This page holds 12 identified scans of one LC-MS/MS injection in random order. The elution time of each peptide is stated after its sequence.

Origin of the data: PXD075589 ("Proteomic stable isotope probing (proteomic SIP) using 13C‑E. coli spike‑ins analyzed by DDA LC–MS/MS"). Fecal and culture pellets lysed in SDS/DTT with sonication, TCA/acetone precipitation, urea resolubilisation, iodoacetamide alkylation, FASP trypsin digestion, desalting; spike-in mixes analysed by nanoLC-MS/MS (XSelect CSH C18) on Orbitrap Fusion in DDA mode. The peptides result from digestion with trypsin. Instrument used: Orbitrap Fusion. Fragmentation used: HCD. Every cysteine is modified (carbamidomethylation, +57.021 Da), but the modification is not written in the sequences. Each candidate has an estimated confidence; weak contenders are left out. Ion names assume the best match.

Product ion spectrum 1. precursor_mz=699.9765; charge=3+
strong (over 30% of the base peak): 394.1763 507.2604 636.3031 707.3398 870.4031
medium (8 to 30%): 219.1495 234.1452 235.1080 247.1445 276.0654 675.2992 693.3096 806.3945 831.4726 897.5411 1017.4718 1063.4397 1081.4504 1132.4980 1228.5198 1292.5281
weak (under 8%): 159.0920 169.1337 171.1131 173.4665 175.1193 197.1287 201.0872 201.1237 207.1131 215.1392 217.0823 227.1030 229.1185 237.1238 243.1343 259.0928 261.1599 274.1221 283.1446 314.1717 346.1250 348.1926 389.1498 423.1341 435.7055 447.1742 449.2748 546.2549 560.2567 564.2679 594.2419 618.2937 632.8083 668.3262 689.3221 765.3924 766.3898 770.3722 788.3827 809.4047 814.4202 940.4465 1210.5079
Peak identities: 234.1452 [y2 +SK], 394.1763 [y3 +C], 507.2604 [y4 +L], 636.3031 [y5 +E], 707.3398 [y6 +A], 870.4031 [y7 +Y], 435.7055 [y7 2+], 1017.4718 [y8 +F], 1132.4980 [y9 +D], 1292.5281 [y10 +C], 247.1445 [b2 +VF], 348.1926 [b3 +T], 564.2679 [b5 +SE], 693.3096 [b6 +E], 806.3945 [b7 +L], 1081.4504 [b9 +CD], 1228.5198 [b10 +F], 618.2937 [y5-H2O], 546.2549 [b5-H2O], 675.2992 [b6-H2O], 788.3827 [b7-H2O], 1063.4397 [b9-H2O], 1210.5079 [b10-H2O], 219.1495 [a2], 201.0872 [AE internal], 207.1131 [YA-CO internal], 215.1392 [EL-CO internal], 217.0823 [SE internal], 235.1080 [YA internal], 243.1343 [EL internal], 259.0928 [EE internal], 274.1221 [LC internal], 276.0654 [CD internal], 314.1717 [AEL internal], 346.1250 [SEE internal], 389.1498 [LCD internal], 423.1341 [CDF internal], 447.1742 [TSEE internal]
Proposed sequence: VFTSEELCDFYAELCSK
Reliability: very strong, 99%
Retention time: 75.0 min

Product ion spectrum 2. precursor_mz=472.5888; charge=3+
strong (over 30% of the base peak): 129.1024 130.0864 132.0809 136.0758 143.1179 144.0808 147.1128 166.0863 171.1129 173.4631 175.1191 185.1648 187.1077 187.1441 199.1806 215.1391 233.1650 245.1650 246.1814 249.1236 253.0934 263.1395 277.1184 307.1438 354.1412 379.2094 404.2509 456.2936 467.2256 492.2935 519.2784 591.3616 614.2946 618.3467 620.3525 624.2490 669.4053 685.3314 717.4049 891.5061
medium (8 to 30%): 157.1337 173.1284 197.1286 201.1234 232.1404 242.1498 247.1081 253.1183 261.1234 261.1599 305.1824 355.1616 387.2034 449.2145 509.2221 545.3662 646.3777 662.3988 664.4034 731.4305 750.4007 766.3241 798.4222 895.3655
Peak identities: 147.1128 [y1 +K], 246.1814 [y2 +V], 404.2509 [y4 +GT], 519.2784 [y5 +D], 618.3467 [y6 +V], 731.4305 [y7 +L], 253.0934 [b2 +DH], 354.1412 [b3 +T], 467.2256 [b4 +L], 614.2946 [b5 +F], 685.3314 [b6 +A], 798.4222 [b7 +L], 129.1024 [y1-H2O], 130.0864 [y1-NH3], 449.2145 [b4-H2O]
Proposed sequence: DHTLFALVDGTVK
Reliability: very strong, 99%
Retention time: 59.7 min

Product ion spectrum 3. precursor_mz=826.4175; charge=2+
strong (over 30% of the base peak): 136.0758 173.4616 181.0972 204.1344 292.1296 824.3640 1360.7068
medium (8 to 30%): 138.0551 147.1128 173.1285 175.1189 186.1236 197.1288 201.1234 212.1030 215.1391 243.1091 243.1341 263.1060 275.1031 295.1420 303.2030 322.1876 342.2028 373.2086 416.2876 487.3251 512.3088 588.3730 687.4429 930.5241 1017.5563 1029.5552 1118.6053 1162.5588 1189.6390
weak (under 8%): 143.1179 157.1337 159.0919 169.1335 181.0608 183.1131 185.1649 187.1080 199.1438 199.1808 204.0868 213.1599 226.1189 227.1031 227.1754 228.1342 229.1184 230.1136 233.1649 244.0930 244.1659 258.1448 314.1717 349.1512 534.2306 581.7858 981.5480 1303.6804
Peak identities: 147.1128 [y1 +K], 204.1344 [y2 +G], 303.2030 [y3 +V], 416.2876 [y4 +L], 487.3251 [y5 +A], 588.3730 [y6 +T], 687.4429 [y7 +V], 930.5241 [y9 +NE], 1017.5563 [y10 +S], 1118.6053 [y11 +T], 1189.6390 [y12 +A], 1303.6804 [y13 +N], 1360.7068 [y14 +G], 292.1296 [b2 +YQ], 349.1512 [b3 +G], 534.2306 [b5 +NA], 186.1236 [y2-H2O], 187.1080 [y2-NH3], 275.1031 [b2-NH3], 173.1285 [VT-CO internal], 183.1131 [VT-H2O internal], 185.1649 [LV-CO internal], 201.1234 [VT internal], 213.1599 [LV internal], 229.1184 [EV internal], 243.1091 [GNA internal], 244.0930 [NE internal], 136.0758 [Imm-Y]
Proposed sequence: YQGNATSNEVTALVGK
Reliability: very strong, 99%
Retention time: 39.6 min

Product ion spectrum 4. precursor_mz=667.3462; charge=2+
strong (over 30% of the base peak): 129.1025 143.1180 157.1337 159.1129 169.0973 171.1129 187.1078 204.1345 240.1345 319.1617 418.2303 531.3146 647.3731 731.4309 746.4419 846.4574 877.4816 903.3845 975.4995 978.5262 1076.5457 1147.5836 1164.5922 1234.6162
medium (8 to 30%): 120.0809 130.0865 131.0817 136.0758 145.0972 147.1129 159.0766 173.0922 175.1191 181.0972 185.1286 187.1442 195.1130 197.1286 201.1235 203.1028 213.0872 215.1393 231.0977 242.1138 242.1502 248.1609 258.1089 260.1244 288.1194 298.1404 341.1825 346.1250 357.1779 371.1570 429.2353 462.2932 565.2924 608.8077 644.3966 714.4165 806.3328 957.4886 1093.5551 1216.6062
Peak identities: 147.1129 [y1 +K], 204.1345 [y2 +G], 319.1617 [y3 +D], 418.2303 [y4 +V], 531.3146 [y5 +I], 644.3966 [y6 +I], 731.4309 [y7 +S], 846.4574 [y8 +D], 975.4995 [y9 +E], 1076.5457 [y10 +T], 1147.5836 [y11 +A], 1234.6162 [y12 +S], 187.1078 [b2 +VS], 129.1025 [y1-H2O], 130.0865 [y1-NH3], 957.4886 [y9-H2O], 565.2924 [y11-H2O 2+], 1216.6062 [y12-H2O], 608.8077 [y12-H2O 2+], 169.0973 [b2-H2O], 240.1345 [b3-H2O], 341.1825 [b4-H2O], 159.1129 [a2], 131.0817 [SA-CO internal], 145.0972 [AT-CO internal], 159.0766 [SA internal], 173.0922 [AT internal], 201.1235 [SI internal], 203.1028 [TE-CO internal], 213.0872 [TE-H2O internal], 231.0977 [TE internal], 242.1138 [SAT-H2O internal], 260.1244 [SAT internal], 346.1250 [TED internal], 429.2353 [DSII internal]
Proposed sequence: VSATEDSIIVDGK
Reliability: very strong, 99%
Retention time: 29.0 min

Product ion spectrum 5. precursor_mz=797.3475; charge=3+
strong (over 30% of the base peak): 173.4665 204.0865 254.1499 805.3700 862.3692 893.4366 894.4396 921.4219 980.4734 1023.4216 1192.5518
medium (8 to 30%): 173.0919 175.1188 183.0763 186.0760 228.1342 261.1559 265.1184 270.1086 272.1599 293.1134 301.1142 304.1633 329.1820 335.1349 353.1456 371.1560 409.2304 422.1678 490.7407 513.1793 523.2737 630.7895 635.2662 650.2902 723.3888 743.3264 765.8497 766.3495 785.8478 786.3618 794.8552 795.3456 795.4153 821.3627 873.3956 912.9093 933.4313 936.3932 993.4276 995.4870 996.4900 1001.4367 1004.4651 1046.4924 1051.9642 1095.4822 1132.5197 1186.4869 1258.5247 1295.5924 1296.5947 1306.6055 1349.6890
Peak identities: 175.1188 [y1 +R], 409.2304 [y3 +PH], 523.2737 [y4 +N], 723.3888 [y6 +SL], 980.4734 [y8 +PC], 490.7407 [y8 2+], 1192.5518 [y10 +PD], 1306.6055 [y11 +N], 765.8497 [y13 2+ +SH], 921.4219 [y16 2+ +PDV], 1001.4367 [y17 2+ +C], 1051.9642 [y18 2+ +T], 912.9093 [y16-NH3 2+], 183.0763 [b2-H2O], 270.1086 [b3-H2O], 371.1560 [b4-H2O], 173.0919 [a2], 650.2902 [PDVSHN internal], 766.3495 [y13 2+ 13C]
Proposed sequence: EASTCPDVSHNPDPCSLNPHR
Reliability: very strong, 99%
Retention time: 19.8 min

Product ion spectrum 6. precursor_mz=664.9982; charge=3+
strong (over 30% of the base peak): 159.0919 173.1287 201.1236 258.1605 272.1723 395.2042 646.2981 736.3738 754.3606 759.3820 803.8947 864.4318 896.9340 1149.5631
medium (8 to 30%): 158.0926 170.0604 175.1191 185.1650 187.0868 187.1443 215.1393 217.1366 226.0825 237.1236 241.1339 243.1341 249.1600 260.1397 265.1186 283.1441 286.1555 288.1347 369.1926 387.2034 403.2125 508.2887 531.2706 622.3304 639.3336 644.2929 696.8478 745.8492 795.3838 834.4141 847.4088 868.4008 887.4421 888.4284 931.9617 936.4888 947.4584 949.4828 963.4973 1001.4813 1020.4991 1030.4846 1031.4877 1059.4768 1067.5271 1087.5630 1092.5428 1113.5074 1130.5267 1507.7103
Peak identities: 175.1191 [y1 +R], 395.2042 [y3 +GY], 508.2887 [y4 +I], 622.3304 [y5 +N], 736.3738 [y6 +N], 864.4318 [y7 +Q], 963.4973 [y8 +V], 1092.5428 [y9 +E], 1149.5631 [y10 +G], 639.3336 [y11 2+ +K], 696.8478 [y12 2+ +D], 1507.7103 [y13 +D], 754.3606 [y13 2+], 803.8947 [y14 2+ +V], 896.9340 [y15 2+ +W], 947.4584 [y16 2+ +T], 201.1236 [b2 +VT], 387.2034 [b3 +W], 1030.4846 [b9], 158.0926 [y1-NH3], 847.4088 [y7-NH3], 745.8492 [y13-NH3 2+], 795.3838 [y14-NH3 2+], 888.4284 [y15-NH3 2+], 369.1926 [b3-H2O], 173.1287 [a2], 258.1605 [WV-CO internal], 260.1397 [TW-CO internal], 286.1555 [WV internal], 288.1347 [TW internal], 159.0919 [Imm-W], 1031.4877 [b9 13C]
Proposed sequence: VTWVDDKGEVQNNIGYR
Reliability: very strong, 99%
Retention time: 38.5 min

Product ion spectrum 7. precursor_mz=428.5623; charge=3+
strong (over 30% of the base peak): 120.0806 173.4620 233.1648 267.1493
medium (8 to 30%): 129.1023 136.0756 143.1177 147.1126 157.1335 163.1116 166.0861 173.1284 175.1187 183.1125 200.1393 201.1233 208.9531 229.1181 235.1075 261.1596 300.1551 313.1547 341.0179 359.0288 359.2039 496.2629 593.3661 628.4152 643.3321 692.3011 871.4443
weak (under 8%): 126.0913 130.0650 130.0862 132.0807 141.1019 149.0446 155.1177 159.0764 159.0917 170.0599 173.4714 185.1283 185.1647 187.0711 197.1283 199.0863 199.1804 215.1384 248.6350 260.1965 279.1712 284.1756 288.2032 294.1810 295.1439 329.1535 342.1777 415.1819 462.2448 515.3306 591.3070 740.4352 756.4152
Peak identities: 175.1187 [y1 +R], 359.2039 [y3 +PS], 496.2629 [y4 +H], 248.6350 [y4 2+], 643.3321 [y5 +F], 756.4152 [y6 +L], 871.4443 [y7 +D], 229.1181 [b2 +LD], 300.1551 [b3 +A], 342.1777 [y3-NH3], 201.1233 [a2], 415.1819 [DALD internal], 120.0806 [Imm-F]
Proposed sequence: LDALDLFHPSR
Reliability: very strong, 99%
Retention time: 54.8 min

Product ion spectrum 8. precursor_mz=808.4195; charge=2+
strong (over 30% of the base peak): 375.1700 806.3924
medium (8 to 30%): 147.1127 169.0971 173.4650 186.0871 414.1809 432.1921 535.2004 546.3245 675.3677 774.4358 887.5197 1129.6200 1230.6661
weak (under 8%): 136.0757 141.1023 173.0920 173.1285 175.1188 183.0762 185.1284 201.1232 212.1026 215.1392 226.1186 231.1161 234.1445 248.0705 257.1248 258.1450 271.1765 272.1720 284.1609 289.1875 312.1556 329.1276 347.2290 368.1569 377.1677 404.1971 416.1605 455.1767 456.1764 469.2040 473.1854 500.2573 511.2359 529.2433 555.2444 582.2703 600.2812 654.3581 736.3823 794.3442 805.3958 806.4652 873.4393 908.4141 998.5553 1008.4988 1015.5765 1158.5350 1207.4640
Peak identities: 147.1127 [y1 +K], 347.2290 [y3 +TV], 546.3245 [y5 +AQ], 675.3677 [y6 +E], 774.4358 [y7 +V], 887.5197 [y8 +I], 1015.5765 [y9 +Q], 1129.6200 [y10 +N], 1230.6661 [y11 +T], 998.5553 [y9-NH3], 183.0762 [b2-H2O], 368.1569 [b4-H2O], 469.2040 [b5-H2O], 173.0920 [a2], 257.1248 [AGQ internal]
Proposed sequence: EAGQTNQIVEAQTVK
Reliability: very strong, 99%
Retention time: 19.6 min

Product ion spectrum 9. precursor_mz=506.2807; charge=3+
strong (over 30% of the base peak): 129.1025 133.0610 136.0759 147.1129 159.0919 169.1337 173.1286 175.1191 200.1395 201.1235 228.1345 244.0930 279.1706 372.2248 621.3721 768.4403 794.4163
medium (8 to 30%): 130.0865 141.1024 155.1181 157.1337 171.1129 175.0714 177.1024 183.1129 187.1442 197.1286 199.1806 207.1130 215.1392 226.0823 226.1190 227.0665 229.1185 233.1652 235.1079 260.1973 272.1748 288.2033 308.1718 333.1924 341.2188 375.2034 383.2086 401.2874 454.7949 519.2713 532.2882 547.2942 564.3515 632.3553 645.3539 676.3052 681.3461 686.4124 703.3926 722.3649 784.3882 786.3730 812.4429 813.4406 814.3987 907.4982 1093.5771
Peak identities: 147.1129 [y1 +K], 372.2248 [y3 +PQ], 794.4163 [y7], 907.4982 [y8 +I], 1093.5771 [y9 +W], 547.2942 [y9 2+], 645.3539 [y11 2+ +PV], 228.1345 [b2 +NL], 129.1025 [y1-H2O], 130.0865 [y1-NH3], 200.1395 [a2], 308.1718 [GLH internal], 383.2086 [PVW internal], 159.0919 [Imm-W]
Proposed sequence: NLPVWIGLHDPQK
Reliability: very strong, 99%
Retention time: 49.5 min

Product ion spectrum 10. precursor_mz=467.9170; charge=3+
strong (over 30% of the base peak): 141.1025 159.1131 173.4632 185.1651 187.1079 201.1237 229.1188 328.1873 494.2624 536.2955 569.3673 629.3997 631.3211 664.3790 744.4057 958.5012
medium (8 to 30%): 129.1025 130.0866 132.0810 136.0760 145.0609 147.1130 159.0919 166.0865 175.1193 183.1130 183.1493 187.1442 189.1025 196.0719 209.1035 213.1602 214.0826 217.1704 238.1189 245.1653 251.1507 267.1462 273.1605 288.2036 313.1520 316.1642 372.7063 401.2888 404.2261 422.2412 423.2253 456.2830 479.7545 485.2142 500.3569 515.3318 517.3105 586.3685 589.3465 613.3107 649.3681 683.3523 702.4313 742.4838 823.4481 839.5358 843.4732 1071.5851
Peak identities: 147.1130 [y1 +K], 423.2253 [y3 +FE], 494.2624 [y4 +A], 631.3211 [y5 +H], 316.1642 [y5 2+], 744.4057 [y6 +I], 372.7063 [y6 2+], 843.4732 [y7 +V], 422.2412 [y7 2+], 958.5012 [y8 +D], 479.7545 [y8 2+], 1071.5851 [y9 +L], 536.2955 [y9 2+], 145.0609 [b2 +GS], 129.1025 [y1-H2O], 130.0866 [y1-NH3], 613.3107 [y5-H2O], 214.0826 [b3-H2O], 313.1520 [b4-H2O], 328.1873 [VLD internal], 485.2142 [HAFE internal]
Proposed sequence: GSSVLDVIHAFEK
Reliability: very strong, 99%
Retention time: 68.0 min

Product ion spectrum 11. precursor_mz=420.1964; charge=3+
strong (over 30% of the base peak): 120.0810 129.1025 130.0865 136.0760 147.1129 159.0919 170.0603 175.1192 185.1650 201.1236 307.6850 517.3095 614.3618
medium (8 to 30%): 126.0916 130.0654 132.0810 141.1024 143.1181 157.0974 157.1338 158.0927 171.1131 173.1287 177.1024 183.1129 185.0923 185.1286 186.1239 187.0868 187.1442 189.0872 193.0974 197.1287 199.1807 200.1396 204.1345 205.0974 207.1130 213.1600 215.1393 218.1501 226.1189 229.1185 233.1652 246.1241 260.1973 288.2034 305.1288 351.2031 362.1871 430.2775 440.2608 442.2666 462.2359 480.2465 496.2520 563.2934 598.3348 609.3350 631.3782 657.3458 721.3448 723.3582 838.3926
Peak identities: 147.1129 [y1 +K], 204.1345 [y2 +G], 351.2031 [y3 +F], 480.2465 [y4 +E], 362.1871 [y6 2+ +DK], 838.3926 [y7 +D], 129.1025 [y1-H2O], 130.0865 [y1-NH3], 186.1239 [y2-H2O], 462.2359 [y4-H2O], 120.0810 [Imm-F], 136.0760 [Imm-Y], 159.0919 [Imm-W]
Proposed sequence: WYADDKEFGK
Reliability: very strong, 99%
Retention time: 23.8 min

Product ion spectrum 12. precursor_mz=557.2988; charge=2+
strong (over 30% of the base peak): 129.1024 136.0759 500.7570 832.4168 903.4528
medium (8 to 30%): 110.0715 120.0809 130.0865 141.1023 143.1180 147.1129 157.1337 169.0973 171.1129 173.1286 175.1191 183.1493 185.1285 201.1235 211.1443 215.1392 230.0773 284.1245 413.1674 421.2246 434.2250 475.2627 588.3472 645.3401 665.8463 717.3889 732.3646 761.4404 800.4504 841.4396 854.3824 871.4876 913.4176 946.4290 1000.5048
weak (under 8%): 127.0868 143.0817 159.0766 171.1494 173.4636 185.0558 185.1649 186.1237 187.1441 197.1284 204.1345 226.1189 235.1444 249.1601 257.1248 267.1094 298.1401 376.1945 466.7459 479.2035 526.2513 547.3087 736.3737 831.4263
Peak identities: 175.1191 [y1 +R], 376.1945 [y3 +NS], 475.2627 [y4 +V], 588.3472 [y5 +I], 717.3889 [y6 +E], 832.4168 [y7 +D], 903.4528 [y8 +A], 1000.5048 [y9 +P], 500.7570 [y9 2+], 211.1443 [b2 +IP], 526.2513 [b5 +ADE], 183.1493 [a2], 284.1245 [PAD internal], 413.1674 [PADE internal]
Proposed sequence: IPADEIVNSR
Reliability: very strong, 99%
Retention time: 21.8 min